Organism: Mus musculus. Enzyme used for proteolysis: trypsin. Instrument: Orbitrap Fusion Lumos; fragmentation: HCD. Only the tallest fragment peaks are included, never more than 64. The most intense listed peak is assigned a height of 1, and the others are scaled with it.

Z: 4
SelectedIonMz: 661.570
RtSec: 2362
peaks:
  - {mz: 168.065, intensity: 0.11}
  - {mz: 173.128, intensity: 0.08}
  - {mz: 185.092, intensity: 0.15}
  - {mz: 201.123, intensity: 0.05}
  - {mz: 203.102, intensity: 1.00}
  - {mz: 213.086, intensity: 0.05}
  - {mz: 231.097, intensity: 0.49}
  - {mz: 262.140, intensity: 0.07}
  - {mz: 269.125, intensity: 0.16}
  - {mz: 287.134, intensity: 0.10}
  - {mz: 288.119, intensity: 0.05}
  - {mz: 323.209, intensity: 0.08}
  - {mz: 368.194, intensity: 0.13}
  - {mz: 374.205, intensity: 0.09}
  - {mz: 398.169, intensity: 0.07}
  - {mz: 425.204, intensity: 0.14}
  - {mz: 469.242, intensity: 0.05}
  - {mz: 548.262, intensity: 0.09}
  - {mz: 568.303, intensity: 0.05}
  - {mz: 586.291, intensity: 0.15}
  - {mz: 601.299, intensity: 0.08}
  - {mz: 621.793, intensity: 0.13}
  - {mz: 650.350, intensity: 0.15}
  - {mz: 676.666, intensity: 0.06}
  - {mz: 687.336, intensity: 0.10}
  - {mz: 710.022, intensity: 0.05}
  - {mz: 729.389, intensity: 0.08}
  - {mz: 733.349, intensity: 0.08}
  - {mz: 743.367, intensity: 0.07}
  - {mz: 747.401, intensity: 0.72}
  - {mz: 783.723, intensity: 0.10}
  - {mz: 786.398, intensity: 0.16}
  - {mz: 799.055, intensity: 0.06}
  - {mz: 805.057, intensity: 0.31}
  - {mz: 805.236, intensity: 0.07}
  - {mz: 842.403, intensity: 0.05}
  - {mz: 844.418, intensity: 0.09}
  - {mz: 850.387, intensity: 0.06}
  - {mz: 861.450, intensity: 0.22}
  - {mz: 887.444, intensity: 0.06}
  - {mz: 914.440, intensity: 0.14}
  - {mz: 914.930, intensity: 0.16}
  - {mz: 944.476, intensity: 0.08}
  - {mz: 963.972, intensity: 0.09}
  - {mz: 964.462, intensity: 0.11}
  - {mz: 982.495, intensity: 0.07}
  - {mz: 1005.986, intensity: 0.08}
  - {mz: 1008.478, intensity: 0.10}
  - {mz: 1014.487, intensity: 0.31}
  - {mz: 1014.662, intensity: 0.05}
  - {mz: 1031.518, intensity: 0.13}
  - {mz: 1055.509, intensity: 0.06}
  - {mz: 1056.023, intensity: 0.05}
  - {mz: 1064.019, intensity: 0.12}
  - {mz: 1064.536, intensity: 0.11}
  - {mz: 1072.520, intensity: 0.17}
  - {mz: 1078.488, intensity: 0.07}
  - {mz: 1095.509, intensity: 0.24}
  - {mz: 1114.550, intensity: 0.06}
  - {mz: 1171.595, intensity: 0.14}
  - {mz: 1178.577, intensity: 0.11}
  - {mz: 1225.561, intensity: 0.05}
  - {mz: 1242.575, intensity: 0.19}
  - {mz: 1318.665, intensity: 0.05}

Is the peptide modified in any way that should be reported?
Yes. Modification list: oxidation on M17.

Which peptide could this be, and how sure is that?
  TEGGATVTVKDDQVFSM[Oxidation]NPPKYDK 99%

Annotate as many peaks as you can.
173.128  internal-TV-CO
201.123  internal-TV
203.102  a2
213.086  b2-H2O
231.097  b2
262.140  y2
287.134  internal-GGAT
288.119  b3
323.209  internal-PPK
374.205  y6^2+
398.169  b5-H2O
425.204  y3
548.262  y9^2+
601.299  internal-PPKYD
621.793  y10^2+
650.350  y5
676.666  y17^3+
729.389  y6-H2O
743.367  y19^3+
747.401  y6
805.057  y22^3+
844.418  y7-NH3
850.387  y14^2+
861.450  y7
914.440  y15^2+
944.476  y8-CH4SO
963.972  y16^2+
982.495  y17-CH4SO^2+
1005.986  y17-NH3^2+
1008.478  y8
1014.487  y17^2+
1031.518  y9-CH4SO
1055.509  y18-NH3^2+
1064.019  y18^2+
1078.488  y9-NH3
1095.509  y9
1114.550  y19^2+
1178.577  y21^2+
1225.561  y10-NH3
1242.575  y10

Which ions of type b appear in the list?
b2 and b3.

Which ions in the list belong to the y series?
y2, y3, y5, y6, y7, y8, y9, y10, y14, y15, y16, y17, y18, y19, y21 and y22.

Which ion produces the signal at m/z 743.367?
m/z 743.367 is identified as y19^3+, representing the last 19 residues (TVTVKDDQVFSMNPPKYDK), charge 3+.

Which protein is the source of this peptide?
Myosin-4 (Myh4, Q5SX39), residues 64 to 87.